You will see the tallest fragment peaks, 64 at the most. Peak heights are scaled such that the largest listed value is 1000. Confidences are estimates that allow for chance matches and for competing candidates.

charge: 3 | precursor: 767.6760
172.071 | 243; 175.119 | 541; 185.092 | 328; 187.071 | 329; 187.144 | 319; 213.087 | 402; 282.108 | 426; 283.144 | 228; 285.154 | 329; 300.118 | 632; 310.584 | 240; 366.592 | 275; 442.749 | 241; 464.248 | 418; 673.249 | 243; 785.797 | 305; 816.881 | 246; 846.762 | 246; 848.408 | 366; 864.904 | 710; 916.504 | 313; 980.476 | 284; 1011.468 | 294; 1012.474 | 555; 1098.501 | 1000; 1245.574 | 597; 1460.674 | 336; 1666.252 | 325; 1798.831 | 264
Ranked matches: {"EGSPDSPATDVFSYSEEAEKR": "probable, 90%"}
Calculated mass: 2300.0081 Da
Precursor mass error: -0.8 ppm
Share of listed intensity explained: 44%
Protein match: Proteasome 26S subunit, non-ATPase 12 (PSMD12, A0A671ULZ7)
Protein positions: 351-371
Protein's organism: Sparus aurata
Neutral mass: 2300.006 Da
Order not shown by the fragments: E1-G2, S3-S6, P7-V11, S15-K20
Fragment ions:
175.119 y1
187.071 b2
282.108 int(SPD-H2O)
300.118 int(SPD)
848.408 y7
864.904 y15++
1011.468 y8
1098.501 y9
1245.574 y10

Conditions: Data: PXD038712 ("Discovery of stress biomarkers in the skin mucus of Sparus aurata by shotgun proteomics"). Taxon: Sparus aurata. Sample conditions: material: skin mucus; treatment: hypoxia. Protease used: trypsin. Spectrometer: Q Exactive.